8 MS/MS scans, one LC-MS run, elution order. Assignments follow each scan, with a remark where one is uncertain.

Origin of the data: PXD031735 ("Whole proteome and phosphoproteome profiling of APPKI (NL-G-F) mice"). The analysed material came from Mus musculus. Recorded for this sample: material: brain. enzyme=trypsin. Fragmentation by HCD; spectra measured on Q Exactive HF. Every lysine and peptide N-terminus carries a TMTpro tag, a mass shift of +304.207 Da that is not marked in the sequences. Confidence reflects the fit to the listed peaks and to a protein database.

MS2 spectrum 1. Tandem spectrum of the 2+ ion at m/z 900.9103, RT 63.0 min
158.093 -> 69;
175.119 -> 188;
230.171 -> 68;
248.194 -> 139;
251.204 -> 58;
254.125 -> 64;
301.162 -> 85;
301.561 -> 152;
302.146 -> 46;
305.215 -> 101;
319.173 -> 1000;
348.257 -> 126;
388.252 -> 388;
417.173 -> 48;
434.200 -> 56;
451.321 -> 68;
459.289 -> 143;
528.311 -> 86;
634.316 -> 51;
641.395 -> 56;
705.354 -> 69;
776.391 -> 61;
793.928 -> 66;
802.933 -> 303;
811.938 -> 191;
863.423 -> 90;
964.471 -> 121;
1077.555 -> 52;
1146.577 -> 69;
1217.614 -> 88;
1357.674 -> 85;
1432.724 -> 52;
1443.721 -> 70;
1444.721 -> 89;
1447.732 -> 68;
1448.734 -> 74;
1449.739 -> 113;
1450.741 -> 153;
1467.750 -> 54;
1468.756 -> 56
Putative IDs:
* T[+79.9663]AS[+79.9663]LTSAASIDGSR, probability 0.99
Chemical formula: C61[13C]7H120N18[15N]2O32P2
Monoisotopic mass: 1799.8028 Da
Share of listed intensity explained: 48%
Bonds covered: 9 of 13
Protein match: Protein NDRG2 (Ndrg2, Q9QYG0)
Precursor neutral mass: 1799.806 Da
Matched peaks:
158.093 -> 69 "y1-NH3";
175.119 -> 188 "y1";
230.171 -> 68 "?";
248.194 -> 139 "?";
251.204 -> 58 "?";
254.125 -> 64 "?";
301.162 -> 85 "y3-H2O";
301.561 -> 152 "?";
302.146 -> 46 "y3-NH3";
305.215 -> 101 "intact tag";
319.173 -> 1000 "y3";
348.257 -> 126 "?";
388.252 -> 388 "?";
417.173 -> 48 "y4-NH3";
434.200 -> 56 "y4";
451.321 -> 68 "?";
459.289 -> 143 "b2-H3PO4";
528.311 -> 86 "?";
634.316 -> 51 "y6";
641.395 -> 56 "?";
705.354 -> 69 "y7";
776.391 -> 61 "y8";
793.928 -> 66 "?";
802.933 -> 303 "?";
811.938 -> 191 "?";
863.423 -> 90 "y9";
964.471 -> 121 "y10";
1077.555 -> 52 "y11";
1146.577 -> 69 "y12-H3PO4";
1217.614 -> 88 "y13-H3PO4";
1357.674 -> 85 "?";
1432.724 -> 52 "?";
1443.721 -> 70 "?";
1444.721 -> 89 "?";
1447.732 -> 68 "?";
1448.734 -> 74 "?";
1449.739 -> 113 "?";
1450.741 -> 153 "?";
1467.750 -> 54 "?";
1468.756 -> 56 "?"

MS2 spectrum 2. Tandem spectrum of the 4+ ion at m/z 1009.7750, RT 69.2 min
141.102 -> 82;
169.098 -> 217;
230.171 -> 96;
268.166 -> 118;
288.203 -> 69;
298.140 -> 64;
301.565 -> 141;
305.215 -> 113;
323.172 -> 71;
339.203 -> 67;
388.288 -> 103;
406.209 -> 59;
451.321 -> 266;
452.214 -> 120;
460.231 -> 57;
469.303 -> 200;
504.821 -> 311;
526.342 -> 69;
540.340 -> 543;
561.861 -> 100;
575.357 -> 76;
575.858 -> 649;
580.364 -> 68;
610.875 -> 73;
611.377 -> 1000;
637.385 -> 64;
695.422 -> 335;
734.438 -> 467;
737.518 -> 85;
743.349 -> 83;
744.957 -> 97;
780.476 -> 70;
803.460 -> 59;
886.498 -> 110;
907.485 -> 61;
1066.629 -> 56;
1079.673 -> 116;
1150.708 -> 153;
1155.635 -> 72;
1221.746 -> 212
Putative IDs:
* KAEAAAAPAVAPGPAQPGHVS[+79.9663]PTPATTS[+79.9663]PGEK, probability 0.50
* KAEAAAAPAVAPGPAQPGHVSPT[+79.9663]PATTS[+79.9663]PGEK, probability 0.25
* KAEAAAAPAVAPGPAQPGHVSPTPATT[+79.9663]S[+79.9663]PGEK, probability 0.05
Precursor neutral mass: 4035.071 Da
Matched peaks for the leading candidate:
141.102 -> 82 "int(AP-CO)";
169.098 -> 217 "int(AP)";
230.171 -> 96 "?";
268.166 -> 118 "int(PAV)";
288.203 -> 69 "?";
298.140 -> 64 "?";
301.565 -> 141 "?";
305.215 -> 113 "intact tag";
323.172 -> 71 "int(APGP)";
339.203 -> 67 "int(APAV)";
388.288 -> 103 "?";
406.209 -> 59 "?";
451.321 -> 266 "y1";
452.214 -> 120 "?";
460.231 -> 57 "?";
469.303 -> 200 "b3++";
504.821 -> 311 "b4++";
526.342 -> 69 "?";
540.340 -> 543 "b5++";
561.861 -> 100 "?";
575.357 -> 76 "?";
575.858 -> 649 "b6++";
580.364 -> 68 "y2";
610.875 -> 73 "?";
611.377 -> 1000 "b7++";
637.385 -> 64 "y3";
695.422 -> 335 "b9++";
734.438 -> 467 "y4";
737.518 -> 85 "b1";
743.349 -> 83 "?";
744.957 -> 97 "b10++";
780.476 -> 70 "b11++";
803.460 -> 59 "y5-H3PO4";
886.498 -> 110 "?";
907.485 -> 61 "?";
1066.629 -> 56 "?";
1079.673 -> 116 "b5";
1150.708 -> 153 "b6";
1155.635 -> 72 "?";
1221.746 -> 212 "b7"

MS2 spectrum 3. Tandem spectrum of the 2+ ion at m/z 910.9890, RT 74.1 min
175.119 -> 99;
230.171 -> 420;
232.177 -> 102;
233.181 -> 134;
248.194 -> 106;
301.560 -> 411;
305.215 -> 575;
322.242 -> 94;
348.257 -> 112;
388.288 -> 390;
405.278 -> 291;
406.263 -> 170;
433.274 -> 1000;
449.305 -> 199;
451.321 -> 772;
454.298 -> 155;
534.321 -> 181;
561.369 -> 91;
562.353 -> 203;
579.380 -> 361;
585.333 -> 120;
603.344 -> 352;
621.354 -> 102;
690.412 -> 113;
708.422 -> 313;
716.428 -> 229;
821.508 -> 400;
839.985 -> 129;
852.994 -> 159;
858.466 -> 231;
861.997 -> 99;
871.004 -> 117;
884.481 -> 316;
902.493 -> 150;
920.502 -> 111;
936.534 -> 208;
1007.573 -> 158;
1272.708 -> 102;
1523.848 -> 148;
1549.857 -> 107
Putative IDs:
* QTS[+79.9663]LADLEQK, probability 0.99
Chemical formula: C63[13C]14H132N15[15N]4O28P
Monoisotopic mass: 1819.9578 Da
Share of listed intensity explained: 58%
Bonds covered: 8 of 9
Protein match: Protein bassoon (Bsn, O88737)
Precursor neutral mass: 1819.963 Da
Matched peaks:
175.119 -> 99 "?";
230.171 -> 420 "?";
232.177 -> 102 "?";
233.181 -> 134 "?";
248.194 -> 106 "?";
301.560 -> 411 "?";
305.215 -> 575 "intact tag";
322.242 -> 94 "?";
348.257 -> 112 "?";
388.288 -> 390 "?";
405.278 -> 291 "a1";
406.263 -> 170 "?";
433.274 -> 1000 "b1";
449.305 -> 199 "?";
451.321 -> 772 "y1";
454.298 -> 155 "?";
534.321 -> 181 "b2";
561.369 -> 91 "y2-H2O";
562.353 -> 203 "y2-NH3";
579.380 -> 361 "y2";
585.333 -> 120 "?";
603.344 -> 352 "b3-H3PO4";
621.354 -> 102 "?";
690.412 -> 113 "y3-H2O";
708.422 -> 313 "y3";
716.428 -> 229 "b4-H3PO4";
821.508 -> 400 "y4";
839.985 -> 129 "?";
852.994 -> 159 "?";
858.466 -> 231 "?";
861.997 -> 99 "parent-H3PO4++";
871.004 -> 117 "?";
884.481 -> 316 "?";
902.493 -> 150 "b6-H3PO4";
920.502 -> 111 "?";
936.534 -> 208 "y5";
1007.573 -> 158 "y6";
1272.708 -> 102 "?";
1523.848 -> 148 "?";
1549.857 -> 107 "?"

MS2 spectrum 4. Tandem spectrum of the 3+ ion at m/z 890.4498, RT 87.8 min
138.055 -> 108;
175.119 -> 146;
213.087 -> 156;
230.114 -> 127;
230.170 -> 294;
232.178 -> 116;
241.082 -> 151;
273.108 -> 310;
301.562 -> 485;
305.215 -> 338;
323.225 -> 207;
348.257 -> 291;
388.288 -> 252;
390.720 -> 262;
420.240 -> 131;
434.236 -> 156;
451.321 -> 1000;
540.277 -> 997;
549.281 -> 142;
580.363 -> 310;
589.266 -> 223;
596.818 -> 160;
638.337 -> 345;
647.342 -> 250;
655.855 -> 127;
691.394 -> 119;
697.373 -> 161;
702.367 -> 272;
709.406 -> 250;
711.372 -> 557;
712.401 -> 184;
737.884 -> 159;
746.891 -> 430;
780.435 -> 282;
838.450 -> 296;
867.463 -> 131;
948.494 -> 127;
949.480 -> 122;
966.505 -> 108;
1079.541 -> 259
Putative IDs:
* RSYS[+79.9663]SPDITQALQEEEK, probability 0.70
* RS[+79.9663]YSSPDITQALQEEEK, probability 0.15
* RSYSS[+79.9663]PDITQALQEEEK, probability 0.15
Protein match: Ubiquitin carboxyl-terminal hydrolase 8 (Usp8, Q80U87)
Precursor neutral mass: 2668.328 Da
Matched peaks for the leading candidate:
138.055 -> 108 "?";
175.119 -> 146 "?";
213.087 -> 156 "int(PD)";
230.114 -> 127 "int(TQ)";
230.170 -> 294 "?";
232.178 -> 116 "?";
241.082 -> 151 "?";
273.108 -> 310 "?";
301.562 -> 485 "?";
305.215 -> 338 "intact tag";
323.225 -> 207 "?";
348.257 -> 291 "?";
388.288 -> 252 "?";
390.720 -> 262 "b4-H3PO4++";
420.240 -> 131 "?";
434.236 -> 156 "b5-H3PO4++";
451.321 -> 1000 "y1";
540.277 -> 997 "b7-H3PO4++";
549.281 -> 142 "?";
580.363 -> 310 "y2";
589.266 -> 223 "b7++";
596.818 -> 160 "b8-H3PO4++";
638.337 -> 345 "?";
647.342 -> 250 "b9-H3PO4++";
655.855 -> 127 "?";
691.394 -> 119 "y3-H2O";
697.373 -> 161 "?";
702.367 -> 272 "?";
709.406 -> 250 "y3";
711.372 -> 557 "b10-H3PO4++";
712.401 -> 184 "?";
737.884 -> 159 "?";
746.891 -> 430 "b11-H3PO4++";
780.435 -> 282 "b4-H3PO4";
838.450 -> 296 "y4";
867.463 -> 131 "b5-H3PO4";
948.494 -> 127 "y5-H2O";
949.480 -> 122 "y5-NH3";
966.505 -> 108 "y5";
1079.541 -> 259 "b7-H3PO4"

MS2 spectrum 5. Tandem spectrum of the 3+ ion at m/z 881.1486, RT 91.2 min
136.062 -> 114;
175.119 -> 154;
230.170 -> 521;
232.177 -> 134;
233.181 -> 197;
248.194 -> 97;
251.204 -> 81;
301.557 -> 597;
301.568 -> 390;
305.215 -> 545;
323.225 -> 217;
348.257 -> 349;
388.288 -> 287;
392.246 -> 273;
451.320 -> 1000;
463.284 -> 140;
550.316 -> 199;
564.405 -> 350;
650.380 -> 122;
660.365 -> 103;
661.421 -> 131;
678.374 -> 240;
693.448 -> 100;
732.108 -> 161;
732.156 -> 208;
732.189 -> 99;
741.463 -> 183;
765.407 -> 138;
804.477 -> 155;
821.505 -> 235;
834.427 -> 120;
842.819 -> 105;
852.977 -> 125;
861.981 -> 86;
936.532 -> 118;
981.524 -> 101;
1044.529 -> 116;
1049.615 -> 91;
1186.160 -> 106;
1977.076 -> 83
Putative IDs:
* SASQSS[+79.9663]LDKLDQELK, probability 0.95
Chemical formula: C92[13C]21H193N22[15N]6O40P
Monoisotopic mass: 2640.4193 Da
Share of listed intensity explained: 51%
Bonds covered: 12 of 14
Protein match: C-Jun-amino-terminal kinase-interacting protein 4 (Spag9, Q58A65)
Precursor neutral mass: 2640.424 Da
Matched peaks:
136.062 -> 114 "?";
175.119 -> 154 "?";
230.170 -> 521 "?";
232.177 -> 134 "?";
233.181 -> 197 "?";
248.194 -> 97 "?";
251.204 -> 81 "?";
301.557 -> 597 "?";
301.568 -> 390 "?";
305.215 -> 545 "intact tag";
323.225 -> 217 "?";
348.257 -> 349 "?";
388.288 -> 287 "?";
392.246 -> 273 "b1";
451.320 -> 1000 "y1";
463.284 -> 140 "b2";
550.316 -> 199 "b3";
564.405 -> 350 "y2";
650.380 -> 122 "a4";
660.365 -> 103 "b4-H2O";
661.421 -> 131 "int(LDK)";
678.374 -> 240 "b4";
693.448 -> 100 "y3";
732.108 -> 161 "?";
732.156 -> 208 "?";
732.189 -> 99 "?";
741.463 -> 183 "y7++";
765.407 -> 138 "b5";
804.477 -> 155 "y4-NH3";
821.505 -> 235 "y4";
834.427 -> 120 "b6-H3PO4";
842.819 -> 105 "?";
852.977 -> 125 "?";
861.981 -> 86 "b11-H3PO4++";
936.532 -> 118 "y5";
981.524 -> 101 "?";
1044.529 -> 116 "?";
1049.615 -> 91 "y6";
1186.160 -> 106 "?";
1977.076 -> 83 "?"

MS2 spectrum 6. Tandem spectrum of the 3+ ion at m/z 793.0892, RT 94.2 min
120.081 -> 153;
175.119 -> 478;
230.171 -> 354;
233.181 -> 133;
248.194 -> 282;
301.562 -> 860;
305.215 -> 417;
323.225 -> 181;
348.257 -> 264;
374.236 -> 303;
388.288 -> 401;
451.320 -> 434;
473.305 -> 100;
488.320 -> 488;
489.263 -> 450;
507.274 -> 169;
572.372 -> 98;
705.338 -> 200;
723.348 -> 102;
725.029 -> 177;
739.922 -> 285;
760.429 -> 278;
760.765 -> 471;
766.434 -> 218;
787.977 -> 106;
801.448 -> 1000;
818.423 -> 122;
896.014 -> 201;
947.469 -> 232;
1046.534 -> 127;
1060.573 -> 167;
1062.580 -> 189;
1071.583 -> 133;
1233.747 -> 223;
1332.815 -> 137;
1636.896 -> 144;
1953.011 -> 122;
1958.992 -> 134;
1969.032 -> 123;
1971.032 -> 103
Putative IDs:
* S[+79.9663]DSELEVKPSESLLR, probability 0.75
* SDS[+79.9663]ELEVKPSESLLR, probability 0.25
Protein match: Phosphatidate phosphatase LPIN2 (Lpin2, Q99PI5)
Precursor neutral mass: 2376.246 Da
Matched peaks for the leading candidate:
120.081 -> 153 "?";
175.119 -> 478 "y1";
230.171 -> 354 "?";
233.181 -> 133 "?";
248.194 -> 282 "?";
301.562 -> 860 "?";
305.215 -> 417 "intact tag";
323.225 -> 181 "?";
348.257 -> 264 "?";
374.236 -> 303 "?";
388.288 -> 401 "?";
451.320 -> 434 "?";
473.305 -> 100 "?";
488.320 -> 488 "y4";
489.263 -> 450 "b2-H3PO4";
507.274 -> 169 "?";
572.372 -> 98 "?";
705.338 -> 200 "b4-H3PO4";
723.348 -> 102 "?";
725.029 -> 177 "?";
739.922 -> 285 "b8-H3PO4++";
760.429 -> 278 "parent-H3PO4+++";
760.765 -> 471 "parent-H3PO4+++ isotope";
766.434 -> 218 "?";
787.977 -> 106 "y11++";
801.448 -> 1000 "y7";
818.423 -> 122 "b5-H3PO4";
896.014 -> 201 "y13++";
947.469 -> 232 "b6-H3PO4";
1046.534 -> 127 "b7-H3PO4";
1060.573 -> 167 "?";
1062.580 -> 189 "?";
1071.583 -> 133 "?";
1233.747 -> 223 "y8";
1332.815 -> 137 "y9";
1636.896 -> 144 "?";
1953.011 -> 122 "?";
1958.992 -> 134 "?";
1969.032 -> 123 "?";
1971.032 -> 103 "?"

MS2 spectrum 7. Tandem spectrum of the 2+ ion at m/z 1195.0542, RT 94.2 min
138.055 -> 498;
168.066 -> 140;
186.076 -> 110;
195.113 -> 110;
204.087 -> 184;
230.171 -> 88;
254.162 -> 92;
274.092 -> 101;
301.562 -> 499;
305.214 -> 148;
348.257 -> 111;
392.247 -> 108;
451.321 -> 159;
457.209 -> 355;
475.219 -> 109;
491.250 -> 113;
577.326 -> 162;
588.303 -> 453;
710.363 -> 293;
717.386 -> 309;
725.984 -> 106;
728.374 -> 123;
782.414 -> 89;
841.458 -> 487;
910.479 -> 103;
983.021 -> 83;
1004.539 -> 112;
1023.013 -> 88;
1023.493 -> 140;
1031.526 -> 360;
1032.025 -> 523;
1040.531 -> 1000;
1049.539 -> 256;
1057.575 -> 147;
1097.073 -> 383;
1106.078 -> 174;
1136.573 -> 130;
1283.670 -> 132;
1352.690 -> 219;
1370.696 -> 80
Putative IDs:
* SGQAS[+79.9663]PSRPES[+79.9663]PRPPFDL, probability 0.90
* SGQASPS[+79.9663]RPES[+79.9663]PRPPFDL, probability 0.05
Chemical formula: C91[13C]7H156N26[15N]2O37P2
Monoisotopic mass: 2388.0837 Da
Share of listed intensity explained: 33%
Bonds covered: 5 of 17
Precursor neutral mass: 2388.094 Da
Matched peaks for the leading candidate:
138.055 -> 498 "?";
168.066 -> 140 "?";
186.076 -> 110 "?";
195.113 -> 110 "?";
204.087 -> 184 "?";
230.171 -> 88 "?";
254.162 -> 92 "?";
274.092 -> 101 "?";
301.562 -> 499 "?";
305.214 -> 148 "intact tag";
348.257 -> 111 "?";
392.247 -> 108 "b1";
451.321 -> 159 "?";
457.209 -> 355 "int(PPFD)";
475.219 -> 109 "?";
491.250 -> 113 "y4";
577.326 -> 162 "b3";
588.303 -> 453 "y5";
710.363 -> 293 "int(PRPPFD)";
717.386 -> 309 "b5-H3PO4";
725.984 -> 106 "?";
728.374 -> 123 "?";
782.414 -> 89 "?";
841.458 -> 487 "y7";
910.479 -> 103 "y8-H3PO4";
983.021 -> 83 "?";
1004.539 -> 112 "?";
1023.013 -> 88 "?";
1023.493 -> 140 "?";
1031.526 -> 360 "?";
1032.025 -> 523 "?";
1040.531 -> 1000 "?";
1049.539 -> 256 "?";
1057.575 -> 147 "b8-H3PO4";
1097.073 -> 383 "?";
1106.078 -> 174 "?";
1136.573 -> 130 "y10-H3PO4";
1283.670 -> 132 "b10-H3PO4";
1352.690 -> 219 "?";
1370.696 -> 80 "?"

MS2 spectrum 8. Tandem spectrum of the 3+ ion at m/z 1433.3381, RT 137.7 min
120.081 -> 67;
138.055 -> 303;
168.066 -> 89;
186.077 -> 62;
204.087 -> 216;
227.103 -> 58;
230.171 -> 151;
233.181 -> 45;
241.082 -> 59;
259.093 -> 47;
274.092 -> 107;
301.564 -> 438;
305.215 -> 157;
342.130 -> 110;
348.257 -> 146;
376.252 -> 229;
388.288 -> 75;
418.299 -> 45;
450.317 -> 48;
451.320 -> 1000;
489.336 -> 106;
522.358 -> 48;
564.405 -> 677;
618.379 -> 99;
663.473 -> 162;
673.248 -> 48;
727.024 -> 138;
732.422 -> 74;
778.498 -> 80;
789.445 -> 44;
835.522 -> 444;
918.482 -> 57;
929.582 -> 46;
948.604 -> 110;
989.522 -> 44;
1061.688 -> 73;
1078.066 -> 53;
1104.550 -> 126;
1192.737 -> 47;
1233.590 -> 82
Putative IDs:
* ALENGEADEPS[+79.9663]FSDPEDFVDDVSEEELLGDVLK, probability 0.40
* ALENGEADEPSFS[+79.9663]DPEDFVDDVSEEELLGDVLK, probability 0.30
* ALENGEADEPSFSDPEDFVDDVS[+79.9663]EEELLGDVLK, probability 0.30
Protein match: Eukaryotic translation initiation factor 3 subunit B (Eif3b, Q8JZQ9)
Precursor neutral mass: 4296.992 Da
Matched peaks for the leading candidate:
120.081 -> 67 "F immonium";
138.055 -> 303 "?";
168.066 -> 89 "?";
186.077 -> 62 "?";
204.087 -> 216 "?";
227.103 -> 58 "int(EP)";
230.171 -> 151 "?";
233.181 -> 45 "?";
241.082 -> 59 "int(EE-H2O)";
259.093 -> 47 "int(EE)";
274.092 -> 107 "?";
301.564 -> 438 "?";
305.215 -> 157 "intact tag";
342.130 -> 110 "int(DEP)";
348.257 -> 146 "a1";
376.252 -> 229 "b1";
388.288 -> 75 "?";
418.299 -> 45 "?";
450.317 -> 48 "?";
451.320 -> 1000 "y1";
489.336 -> 106 "b2";
522.358 -> 48 "?";
564.405 -> 677 "y2";
618.379 -> 99 "b3";
663.473 -> 162 "y3";
673.248 -> 48 "?";
727.024 -> 138 "?";
732.422 -> 74 "b4";
778.498 -> 80 "y4";
789.445 -> 44 "b5";
835.522 -> 444 "y5";
918.482 -> 57 "b6";
929.582 -> 46 "?";
948.604 -> 110 "y6";
989.522 -> 44 "b7";
1061.688 -> 73 "y7";
1078.066 -> 53 "?";
1104.550 -> 126 "b8";
1192.737 -> 47 "?";
1233.590 -> 82 "b9"